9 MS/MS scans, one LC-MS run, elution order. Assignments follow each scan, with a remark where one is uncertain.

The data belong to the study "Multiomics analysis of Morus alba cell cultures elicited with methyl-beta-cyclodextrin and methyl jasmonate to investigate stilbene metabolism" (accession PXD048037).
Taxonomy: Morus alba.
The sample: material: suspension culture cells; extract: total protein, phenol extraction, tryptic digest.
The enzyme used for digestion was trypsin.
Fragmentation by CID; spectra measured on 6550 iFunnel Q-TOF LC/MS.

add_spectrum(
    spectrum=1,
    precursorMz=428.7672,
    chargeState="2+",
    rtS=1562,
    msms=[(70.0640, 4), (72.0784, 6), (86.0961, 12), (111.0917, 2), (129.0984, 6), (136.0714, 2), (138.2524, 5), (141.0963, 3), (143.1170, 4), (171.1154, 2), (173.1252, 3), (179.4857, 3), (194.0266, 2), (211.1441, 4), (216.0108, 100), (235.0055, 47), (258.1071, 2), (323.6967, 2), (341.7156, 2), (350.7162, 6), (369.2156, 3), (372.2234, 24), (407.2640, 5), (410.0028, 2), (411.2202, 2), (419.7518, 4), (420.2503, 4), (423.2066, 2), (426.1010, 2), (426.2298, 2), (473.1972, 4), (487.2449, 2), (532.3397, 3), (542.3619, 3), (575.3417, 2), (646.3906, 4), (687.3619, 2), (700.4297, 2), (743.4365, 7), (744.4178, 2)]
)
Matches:
#1 IPASLGK[Carbamyl]K 65%
#2 IPASLGKK[Carbamyl] 20%
Matched peaks (top candidate): 575.3417 [y5], 646.3906 [y6], 323.6967 [y6^2+], 743.4365 [y7], 372.2234 [y7^2+], 211.1441 [b2], 369.2156 [b4], 420.2503 [parent-NH3^2+], 70.0640 [immonium P], 86.0961 [immonium L/I]

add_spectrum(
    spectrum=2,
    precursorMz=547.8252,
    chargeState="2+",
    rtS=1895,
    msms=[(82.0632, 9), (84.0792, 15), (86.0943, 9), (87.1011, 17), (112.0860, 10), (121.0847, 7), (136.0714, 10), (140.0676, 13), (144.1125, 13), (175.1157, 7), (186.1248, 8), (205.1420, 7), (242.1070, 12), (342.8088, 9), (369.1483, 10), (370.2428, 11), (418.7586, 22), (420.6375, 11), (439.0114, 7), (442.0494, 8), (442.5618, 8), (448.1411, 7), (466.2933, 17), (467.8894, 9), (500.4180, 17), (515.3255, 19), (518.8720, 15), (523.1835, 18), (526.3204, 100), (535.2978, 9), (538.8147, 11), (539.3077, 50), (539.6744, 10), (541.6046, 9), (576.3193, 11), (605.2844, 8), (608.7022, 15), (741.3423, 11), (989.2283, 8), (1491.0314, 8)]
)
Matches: not identified

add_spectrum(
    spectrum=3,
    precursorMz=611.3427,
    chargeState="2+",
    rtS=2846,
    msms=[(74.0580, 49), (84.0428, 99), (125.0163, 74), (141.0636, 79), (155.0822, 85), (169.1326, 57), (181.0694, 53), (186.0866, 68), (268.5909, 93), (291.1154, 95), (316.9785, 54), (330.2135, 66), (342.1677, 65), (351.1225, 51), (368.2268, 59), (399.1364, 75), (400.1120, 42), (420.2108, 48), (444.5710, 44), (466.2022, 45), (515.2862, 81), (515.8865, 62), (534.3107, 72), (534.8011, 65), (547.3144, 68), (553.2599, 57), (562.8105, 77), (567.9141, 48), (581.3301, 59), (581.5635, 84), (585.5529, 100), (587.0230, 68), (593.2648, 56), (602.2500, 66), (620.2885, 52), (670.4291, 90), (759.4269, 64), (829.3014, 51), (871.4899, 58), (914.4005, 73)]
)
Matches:
#1 PGPVSDPSKLPK 30%
Matched peaks: 871.4899 [y8], 534.3107 [y10^2+], 562.8105 [y11^2+], 155.0822 [b2], 553.2599 [b6]

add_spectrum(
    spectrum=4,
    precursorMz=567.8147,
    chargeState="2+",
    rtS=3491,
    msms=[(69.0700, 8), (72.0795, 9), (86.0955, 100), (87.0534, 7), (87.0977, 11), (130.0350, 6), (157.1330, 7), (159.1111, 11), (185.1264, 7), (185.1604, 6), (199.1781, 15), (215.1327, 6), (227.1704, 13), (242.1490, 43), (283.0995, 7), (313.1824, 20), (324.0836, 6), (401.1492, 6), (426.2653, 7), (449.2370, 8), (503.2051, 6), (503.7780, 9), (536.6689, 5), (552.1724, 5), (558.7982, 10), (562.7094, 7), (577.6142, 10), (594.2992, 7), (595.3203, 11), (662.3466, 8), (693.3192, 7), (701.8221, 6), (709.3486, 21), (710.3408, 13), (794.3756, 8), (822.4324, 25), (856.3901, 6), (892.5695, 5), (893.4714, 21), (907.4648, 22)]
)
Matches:
#1 AGIALN[Deamidated]SNFVK 45%
#2 AGIALNSN[Deamidated]FVK 45%
Matched peaks (top candidate): 709.3486 [y6], 822.4324 [y7], 893.4714 [y8], 503.7780 [y9^2+], 242.1490 [b3], 313.1824 [b4], 426.2653 [b5], 558.7982 [parent-H2O^2+], 157.1330 [internal IA-CO], 185.1264 [internal IA], 72.0795 [immonium V], 86.0955 [immonium L/I], 87.0534 [immonium N], 87.0977 [immonium L/I 13C]

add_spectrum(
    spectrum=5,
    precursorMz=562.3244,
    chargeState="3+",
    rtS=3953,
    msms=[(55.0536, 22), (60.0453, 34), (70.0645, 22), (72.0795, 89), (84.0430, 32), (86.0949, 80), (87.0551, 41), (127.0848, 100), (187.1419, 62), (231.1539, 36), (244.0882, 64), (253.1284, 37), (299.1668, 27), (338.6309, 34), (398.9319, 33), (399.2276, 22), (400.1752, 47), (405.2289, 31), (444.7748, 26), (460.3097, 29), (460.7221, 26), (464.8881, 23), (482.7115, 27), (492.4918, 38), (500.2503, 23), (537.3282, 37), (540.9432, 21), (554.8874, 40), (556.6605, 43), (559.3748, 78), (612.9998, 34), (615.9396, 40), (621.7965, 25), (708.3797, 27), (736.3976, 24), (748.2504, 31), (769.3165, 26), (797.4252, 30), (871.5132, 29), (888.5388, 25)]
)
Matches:
#1 VGNEVLGQASK[Carbamyl]VVLTK 20%
#2 VGNEVLGQASKVVLTK[Carbamyl] 10%
Matched peaks (top candidate): 460.3097 [y4], 559.3748 [y5], 888.5388 [y8], 444.7748 [y8^2+], 537.3282 [y10^2+], 400.1752 [b4], 797.4252 [b8], 871.5132 [y8-NH3], 253.1284 [b3-H2O], 299.1668 [internal LGQ], 72.0795 [immonium V], 84.0430 [immonium E-H2O], 86.0949 [immonium L/I], 87.0551 [immonium N]

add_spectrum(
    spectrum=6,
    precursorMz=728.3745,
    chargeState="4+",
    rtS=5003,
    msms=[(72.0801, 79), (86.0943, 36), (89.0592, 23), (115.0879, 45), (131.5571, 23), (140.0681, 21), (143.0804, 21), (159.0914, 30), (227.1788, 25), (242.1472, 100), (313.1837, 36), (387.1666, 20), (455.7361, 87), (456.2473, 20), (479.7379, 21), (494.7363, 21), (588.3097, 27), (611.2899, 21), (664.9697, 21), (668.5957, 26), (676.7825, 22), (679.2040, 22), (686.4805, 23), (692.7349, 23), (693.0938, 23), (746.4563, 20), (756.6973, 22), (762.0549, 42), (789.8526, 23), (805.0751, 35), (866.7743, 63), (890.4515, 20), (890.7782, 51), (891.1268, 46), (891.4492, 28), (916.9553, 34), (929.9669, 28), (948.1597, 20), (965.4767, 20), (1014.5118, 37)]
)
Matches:
#1 AAVAWEAGKPLVIEEVEVAPPQANEVR and a potassium ion in place of a proton (+37.956 Da), position not fixed by the fragments 40%
Matched peaks: 588.3097 [y5], 455.7361 [y8^2+], 866.7743 [y23^3+], 890.4515 [y24^3+], 143.0804 [b2], 242.1472 [b3], 313.1837 [b4], 965.4767 [b18^2+], 115.0879 [a2], 72.0801 [immonium V], 86.0943 [immonium L/I], 159.0914 [immonium W], 890.7782 [y24^3+ 13C]

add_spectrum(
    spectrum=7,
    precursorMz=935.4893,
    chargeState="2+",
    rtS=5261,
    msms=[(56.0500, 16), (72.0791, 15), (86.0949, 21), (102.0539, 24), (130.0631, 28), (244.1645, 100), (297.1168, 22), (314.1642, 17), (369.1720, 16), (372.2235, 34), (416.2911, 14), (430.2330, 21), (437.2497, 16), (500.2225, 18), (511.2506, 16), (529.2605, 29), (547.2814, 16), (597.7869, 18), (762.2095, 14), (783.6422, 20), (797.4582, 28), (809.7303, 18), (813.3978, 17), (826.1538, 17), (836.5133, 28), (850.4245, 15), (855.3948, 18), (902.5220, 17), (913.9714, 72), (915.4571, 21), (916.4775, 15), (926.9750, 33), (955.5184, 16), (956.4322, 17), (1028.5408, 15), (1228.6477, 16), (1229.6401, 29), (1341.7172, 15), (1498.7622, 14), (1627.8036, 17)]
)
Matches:
#1 LGESAAIEALK[Carbamyl]EWGQPK 20%
#2 LGESAAIEAIK[Carbamyl]EWGQPK 20%
Matched peaks (top candidate): 244.1645 [y2], 372.2235 [y3], 915.4571 [y7], 1028.5408 [y8], 1228.6477 [y10], 1341.7172 [y11], 850.4245 [y15^2+], 529.2605 [b6], 955.5184 [b10], 1498.7622 [b14], 369.1720 [b4-H2O], 511.2506 [b6-H2O], 926.9750 [parent-NH3^2+], 86.0949 [immonium L/I], 102.0539 [immonium E]

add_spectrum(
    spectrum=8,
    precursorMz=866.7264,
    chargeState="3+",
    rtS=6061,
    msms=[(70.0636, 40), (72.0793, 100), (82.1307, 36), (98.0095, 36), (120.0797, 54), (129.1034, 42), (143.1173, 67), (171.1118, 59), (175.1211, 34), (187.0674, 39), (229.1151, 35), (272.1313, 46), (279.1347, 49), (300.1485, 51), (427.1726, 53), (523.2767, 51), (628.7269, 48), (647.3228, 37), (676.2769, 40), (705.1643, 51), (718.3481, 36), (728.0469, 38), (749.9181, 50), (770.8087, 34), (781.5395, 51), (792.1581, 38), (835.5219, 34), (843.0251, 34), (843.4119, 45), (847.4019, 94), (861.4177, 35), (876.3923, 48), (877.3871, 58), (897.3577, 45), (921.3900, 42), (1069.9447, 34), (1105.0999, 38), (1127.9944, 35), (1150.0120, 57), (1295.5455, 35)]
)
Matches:
#1 AVELDTESDGAEIQAALAEWTGQR with a calcium ion in place of two protons (+37.947 Da); the site is not settled 40%
Matched peaks: 175.1211 [y1], 647.3228 [y5], 847.4019 [y7], 877.3871 [y16^2+], 1150.0120 [y21^2+], 171.1118 [b2], 143.1173 [a2], 72.0793 [immonium V]

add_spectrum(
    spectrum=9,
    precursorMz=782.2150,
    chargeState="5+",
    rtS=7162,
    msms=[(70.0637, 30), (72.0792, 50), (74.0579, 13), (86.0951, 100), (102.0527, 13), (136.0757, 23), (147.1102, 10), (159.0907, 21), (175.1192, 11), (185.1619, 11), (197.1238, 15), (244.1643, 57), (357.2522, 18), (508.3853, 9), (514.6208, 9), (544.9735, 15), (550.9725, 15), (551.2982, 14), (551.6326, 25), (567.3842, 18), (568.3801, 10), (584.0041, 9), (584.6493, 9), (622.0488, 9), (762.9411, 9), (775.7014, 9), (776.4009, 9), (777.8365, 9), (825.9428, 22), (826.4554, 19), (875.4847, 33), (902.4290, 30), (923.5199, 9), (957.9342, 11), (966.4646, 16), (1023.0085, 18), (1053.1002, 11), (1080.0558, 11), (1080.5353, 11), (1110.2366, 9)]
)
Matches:
#1 VPVLVHHDKPLAESQVILEYIDETWENYPILPK plus a sodium ion in place of a proton (+21.982 Da), site not determined 40%
Matched peaks: 147.1102 [y1], 244.1643 [y2], 357.2522 [y3], 567.3842 [y5], 966.4646 [y15^2+], 1023.0085 [y16^2+], 825.9428 [b15^2+], 550.9725 [b15^3+], 875.4847 [b16^2+], 584.0041 [b16^3+], 1053.1002 [b19^2+], 957.9342 [y15-NH3^2+], 923.5199 [b17-NH3^2+], 70.0637 [immonium P], 72.0792 [immonium V], 86.0951 [immonium L/I], 136.0757 [immonium Y], 159.0907 [immonium W]